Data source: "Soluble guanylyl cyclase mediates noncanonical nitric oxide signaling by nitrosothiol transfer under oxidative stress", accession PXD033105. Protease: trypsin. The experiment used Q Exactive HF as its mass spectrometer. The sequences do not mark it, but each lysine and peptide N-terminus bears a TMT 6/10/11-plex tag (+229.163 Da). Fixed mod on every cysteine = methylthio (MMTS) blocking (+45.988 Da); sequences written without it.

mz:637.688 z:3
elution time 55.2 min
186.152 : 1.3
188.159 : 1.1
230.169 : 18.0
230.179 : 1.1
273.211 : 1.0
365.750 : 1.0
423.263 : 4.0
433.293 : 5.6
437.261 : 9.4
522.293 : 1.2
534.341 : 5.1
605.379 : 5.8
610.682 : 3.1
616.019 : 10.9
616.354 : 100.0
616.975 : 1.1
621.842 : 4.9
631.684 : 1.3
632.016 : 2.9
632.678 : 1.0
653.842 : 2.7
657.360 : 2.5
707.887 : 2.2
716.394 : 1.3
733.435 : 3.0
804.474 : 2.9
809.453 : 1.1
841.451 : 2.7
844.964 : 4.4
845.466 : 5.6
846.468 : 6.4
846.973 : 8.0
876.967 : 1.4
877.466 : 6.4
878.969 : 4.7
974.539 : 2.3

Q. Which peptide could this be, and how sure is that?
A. GGGKDM(ox)SAQATGK (0.99)

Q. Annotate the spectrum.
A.
y2	433.293
y3	534.341
y4	605.379
y5	733.435
y6	804.474
b5^2	437.261
b9^2	653.842
y8-CH4SO	974.539
precursor-CH4SO^3	616.354
precursor-H2O^3	631.684
precursor-NH3^3	632.016
whole tag	230.169